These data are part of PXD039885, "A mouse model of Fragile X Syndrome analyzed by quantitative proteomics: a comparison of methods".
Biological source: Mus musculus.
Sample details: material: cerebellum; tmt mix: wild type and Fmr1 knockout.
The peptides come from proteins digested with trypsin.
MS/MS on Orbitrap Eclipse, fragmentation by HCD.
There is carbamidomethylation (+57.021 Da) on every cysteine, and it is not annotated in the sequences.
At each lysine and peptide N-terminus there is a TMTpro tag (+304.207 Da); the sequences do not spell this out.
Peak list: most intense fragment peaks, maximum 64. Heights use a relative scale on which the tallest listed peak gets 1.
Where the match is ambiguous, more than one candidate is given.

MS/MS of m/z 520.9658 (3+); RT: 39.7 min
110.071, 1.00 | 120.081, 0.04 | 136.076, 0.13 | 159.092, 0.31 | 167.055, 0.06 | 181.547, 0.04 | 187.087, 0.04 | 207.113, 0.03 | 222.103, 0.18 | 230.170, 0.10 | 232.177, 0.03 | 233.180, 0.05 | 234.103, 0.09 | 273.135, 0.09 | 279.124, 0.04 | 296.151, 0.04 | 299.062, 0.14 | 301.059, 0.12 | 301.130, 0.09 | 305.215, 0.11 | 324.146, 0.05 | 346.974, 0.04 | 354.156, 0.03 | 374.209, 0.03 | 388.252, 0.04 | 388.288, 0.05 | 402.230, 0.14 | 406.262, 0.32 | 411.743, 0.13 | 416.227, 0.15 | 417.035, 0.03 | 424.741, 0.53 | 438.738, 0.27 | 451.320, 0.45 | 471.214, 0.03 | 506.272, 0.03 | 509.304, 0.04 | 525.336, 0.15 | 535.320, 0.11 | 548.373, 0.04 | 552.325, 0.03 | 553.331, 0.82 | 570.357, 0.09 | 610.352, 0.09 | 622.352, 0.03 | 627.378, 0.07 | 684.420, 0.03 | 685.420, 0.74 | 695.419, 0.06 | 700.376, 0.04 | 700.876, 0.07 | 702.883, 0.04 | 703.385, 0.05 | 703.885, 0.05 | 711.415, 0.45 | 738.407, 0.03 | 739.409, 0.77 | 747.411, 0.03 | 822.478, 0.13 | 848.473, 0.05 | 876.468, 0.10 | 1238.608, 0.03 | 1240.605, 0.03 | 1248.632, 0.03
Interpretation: TFWHYAK
Certainty: highly likely
Modified residues: only the fixed ones; Calculated mass: 1559.8746 Da; Intensity explained: 69%; Observed mass: 1559.876 Da
Fragment assignments: 451.32 (y_1); 685.42 (y_3); 822.48 (y_4); 411.74 (y_4++); 406.26 (b_1); 553.33 (b_2); 739.41 (b_3); 876.47 (b_4); 438.74 (b_4++); 535.32 (b_2-H2O); 525.34 (a_2); 711.42 (a_3); 848.47 (a_4); 273.14 (internal-HY-CO); 296.15 (internal-WH-CO); 301.13 (internal-HY); 324.15 (internal-WH); 471.21 (internal-FWH); 110.07 (immonium H); 120.08 (immonium F); 136.08 (immonium Y); 159.09 (immonium W); 305.22 (intact tag)